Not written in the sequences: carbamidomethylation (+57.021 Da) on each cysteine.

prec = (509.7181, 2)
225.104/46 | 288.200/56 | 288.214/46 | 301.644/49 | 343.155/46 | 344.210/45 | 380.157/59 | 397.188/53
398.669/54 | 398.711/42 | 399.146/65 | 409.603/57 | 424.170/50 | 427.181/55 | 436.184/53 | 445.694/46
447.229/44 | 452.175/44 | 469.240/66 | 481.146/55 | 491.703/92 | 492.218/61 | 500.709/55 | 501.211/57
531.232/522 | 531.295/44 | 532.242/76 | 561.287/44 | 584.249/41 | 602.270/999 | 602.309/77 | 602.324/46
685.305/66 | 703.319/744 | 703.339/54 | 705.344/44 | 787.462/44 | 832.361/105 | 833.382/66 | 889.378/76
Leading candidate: EGETAY[+79.9663]IR - 99%
Modified residues: phosphorylation on Y6
Elemental formula: C40H64N11O18P
Monoisotopic mass: 1017.4168 Da
Precursor mass error: +4.7 ppm
Bonds covered: 6 of 7
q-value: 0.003
Protein: Serine/arginine-rich splicing factor 1 (SRSF1, Q07955)
Precursor neutral mass: 1017.422 Da
Peptide ends: one end was not made by the enzyme
Order taken from the database: I7-R8
Fragment matches:
* 288.200 = y_2
* 343.155 = y_5-18^2
* 399.146 = b_4-18
* 436.184 = y_7-18^2
* 500.709 = precursor-18^2
* 501.211 = precursor-18^2+i
* 531.232 = y_3
* 602.270 = y_4
* 685.305 = y_5-18
* 703.319 = y_5
* 832.361 = y_6
* 889.378 = y_7

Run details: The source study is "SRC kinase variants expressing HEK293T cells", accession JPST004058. The analysed material came from Homo sapiens. For digestion, trypsin was used.